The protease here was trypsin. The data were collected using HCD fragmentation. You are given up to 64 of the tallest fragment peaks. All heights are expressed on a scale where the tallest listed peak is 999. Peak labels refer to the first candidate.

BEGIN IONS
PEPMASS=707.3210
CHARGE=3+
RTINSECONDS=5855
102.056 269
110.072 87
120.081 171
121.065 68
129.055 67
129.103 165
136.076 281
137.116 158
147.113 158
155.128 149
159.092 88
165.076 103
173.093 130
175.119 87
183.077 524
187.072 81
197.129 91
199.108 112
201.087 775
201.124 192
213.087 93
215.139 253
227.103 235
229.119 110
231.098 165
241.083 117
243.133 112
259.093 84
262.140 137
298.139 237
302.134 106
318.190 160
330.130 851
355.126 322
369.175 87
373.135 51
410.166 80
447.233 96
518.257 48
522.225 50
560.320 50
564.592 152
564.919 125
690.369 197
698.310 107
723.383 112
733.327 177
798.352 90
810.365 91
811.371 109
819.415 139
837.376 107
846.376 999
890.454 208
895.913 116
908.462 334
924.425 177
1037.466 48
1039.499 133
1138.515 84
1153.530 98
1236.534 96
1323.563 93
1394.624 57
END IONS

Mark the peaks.
147.113 = y1 | 262.140 = y2 | 522.225 = y4 | 1236.534 = y10 | 1323.563 = y11 | 1394.624 = y12 | 733.327 = y13^2+ | 846.376 = y15^2+ | 895.913 = y16^2+ | 201.087 = b2 | 330.130 = b3 | 129.103 = y1-18 | 837.376 = y15-18^2+ | 183.077 = b2-18 | 102.056 = a1 | 173.093 = a2 | 302.134 = a3 | 197.129 = internal-VP | 199.108 = internal-PE-28 | 201.124 = internal-EV-28 | 227.103 = internal-PE | 229.119 = internal-EV | 231.098 = internal-EE-28 | 241.083 = internal-EE-18 | 259.093 = internal-EE | 298.139 = internal-PEA | 369.175 = internal-PEAA

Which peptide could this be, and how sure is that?
(+42.01)-SAEVPEAASAEEQKEMEDK
How sure: 99%
Runners-up: nothing close

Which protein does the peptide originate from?
cAMP-regulated phosphoprotein 19 (ARPP19, P56211), residues 2 to 20.